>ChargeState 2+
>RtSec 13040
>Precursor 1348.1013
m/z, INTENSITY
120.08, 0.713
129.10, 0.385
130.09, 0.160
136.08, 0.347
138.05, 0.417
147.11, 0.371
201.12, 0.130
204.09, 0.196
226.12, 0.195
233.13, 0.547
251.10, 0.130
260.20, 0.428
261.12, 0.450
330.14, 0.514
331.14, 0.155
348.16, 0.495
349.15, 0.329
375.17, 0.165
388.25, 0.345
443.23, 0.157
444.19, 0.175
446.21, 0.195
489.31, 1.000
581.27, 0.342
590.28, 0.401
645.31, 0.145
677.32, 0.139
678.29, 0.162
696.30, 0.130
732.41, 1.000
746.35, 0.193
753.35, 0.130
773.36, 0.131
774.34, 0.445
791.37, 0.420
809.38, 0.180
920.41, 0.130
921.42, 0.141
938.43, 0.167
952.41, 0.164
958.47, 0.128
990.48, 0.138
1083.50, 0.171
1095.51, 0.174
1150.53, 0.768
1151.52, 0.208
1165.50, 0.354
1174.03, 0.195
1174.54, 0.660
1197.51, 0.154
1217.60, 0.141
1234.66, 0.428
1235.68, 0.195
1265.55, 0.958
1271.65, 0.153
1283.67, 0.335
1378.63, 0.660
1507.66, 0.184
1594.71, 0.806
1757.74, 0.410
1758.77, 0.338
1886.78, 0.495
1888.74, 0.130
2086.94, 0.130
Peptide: FSNPYSIEYSELDC(+57.02)EEGWTQLK
Reliability: confident
Not ruled out: n/a
PTMs: carbamidomethylation on C14
Chemical formula: C120H171N27O42S
Monoisotopic mass: 2694.1796 Da
Bond coverage: 17 of 21
Source protein: Interferon-induced protein with tetratricopeptide repeats 3 (IFIT3, O14879)
Location: 127-148
Species: Homo sapiens
Neutral mass: 2694.188 Da
Stretches of unproven order: F1-N3, G17-W18
Peak annotations: {"y4": 489.31, "y6": 732.41, "y10": 1265.55, "y13": 1594.71, "y9": 1150.53, "imm(F)": 120.08, "y11": 1378.63, "internal PY-CO": 233.13, "internal PYS-H2O": 330.14, "y15": 1886.78, "internal PYS": 348.16, "internal PY": 261.12, "y2": 260.20, "b7-H2O": 791.37, "internal PYSIE": 590.28, "y1-H2O": 129.10, "y1": 147.11, "y19-NH3 2+": 1165.50, "imm(Y)": 136.08, "y3": 388.25, "b3": 349.15, "y19 2+": 1174.03, "b4": 446.21, "y12": 1507.66, "b7": 809.38, "b8": 938.43, "internal NPY": 375.17, "b6-H2O": 678.29, "y1-NH3": 130.09, "b3-H2O": 331.14, "y8": 990.48, "b6": 696.30, "y17": 2086.94, "b8-H2O": 920.41, "internal YS": 251.10, "internal PYSIEY": 753.35, "internal SI": 201.12}

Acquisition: This sample is of Homo sapiens origin. The sample: material: cell line; strain: KURAMOCHI. Digestion enzyme: trypsin. Method used for fragmentation: HCD.